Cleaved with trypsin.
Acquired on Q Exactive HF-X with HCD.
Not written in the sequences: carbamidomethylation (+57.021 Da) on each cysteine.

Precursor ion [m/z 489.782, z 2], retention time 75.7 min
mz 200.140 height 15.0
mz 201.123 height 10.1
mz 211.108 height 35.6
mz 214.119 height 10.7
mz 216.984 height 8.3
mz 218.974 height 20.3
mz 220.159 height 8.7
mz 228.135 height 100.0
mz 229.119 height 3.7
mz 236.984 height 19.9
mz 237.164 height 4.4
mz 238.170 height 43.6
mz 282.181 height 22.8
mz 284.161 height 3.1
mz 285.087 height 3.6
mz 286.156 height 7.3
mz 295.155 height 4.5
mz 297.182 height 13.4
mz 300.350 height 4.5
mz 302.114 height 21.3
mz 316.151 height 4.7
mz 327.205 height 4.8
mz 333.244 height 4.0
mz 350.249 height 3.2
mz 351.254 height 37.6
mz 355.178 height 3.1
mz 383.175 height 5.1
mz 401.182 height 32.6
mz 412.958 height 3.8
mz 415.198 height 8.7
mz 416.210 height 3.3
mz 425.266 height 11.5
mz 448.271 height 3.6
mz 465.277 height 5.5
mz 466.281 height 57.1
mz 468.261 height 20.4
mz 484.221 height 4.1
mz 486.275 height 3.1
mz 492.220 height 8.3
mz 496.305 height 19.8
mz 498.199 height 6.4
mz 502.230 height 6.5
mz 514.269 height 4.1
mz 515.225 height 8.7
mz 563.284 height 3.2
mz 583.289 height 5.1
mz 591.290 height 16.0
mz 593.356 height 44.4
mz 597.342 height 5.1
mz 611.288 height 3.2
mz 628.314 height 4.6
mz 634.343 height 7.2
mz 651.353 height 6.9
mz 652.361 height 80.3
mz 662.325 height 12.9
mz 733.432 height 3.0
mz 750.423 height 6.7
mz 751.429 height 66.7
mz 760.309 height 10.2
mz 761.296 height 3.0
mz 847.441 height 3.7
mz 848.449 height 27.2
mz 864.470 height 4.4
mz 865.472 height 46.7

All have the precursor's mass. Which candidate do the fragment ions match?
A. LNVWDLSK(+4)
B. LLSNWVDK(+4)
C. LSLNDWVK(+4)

Option: A; peptide: LNVWDLSK(+4).

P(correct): 99%
Matched peaks: 200.14: a2 | 201.12: internal LS | 211.11: b2-NH3 | 214.12: internal NV | 220.16: y2-H2O | 228.14: b2 | 229.12: internal DL | 238.17: y2 | 286.16: internal VW | 302.11: internal WD | 316.15: internal DLS | 327.21: b3 | 333.24: y3-H2O | 351.25: y3 | 401.18: internal VWD | 415.20: internal WDL | 448.27: y4-H2O | 466.28: y4 | 502.23: internal WDLS | 514.27: internal VWDL | 515.23: internal NVWD | 611.29: b5-NH3 | 628.31: b5 | 652.36: y5 | 751.43: y6 | 848.45: y7-NH3 | 865.47: y7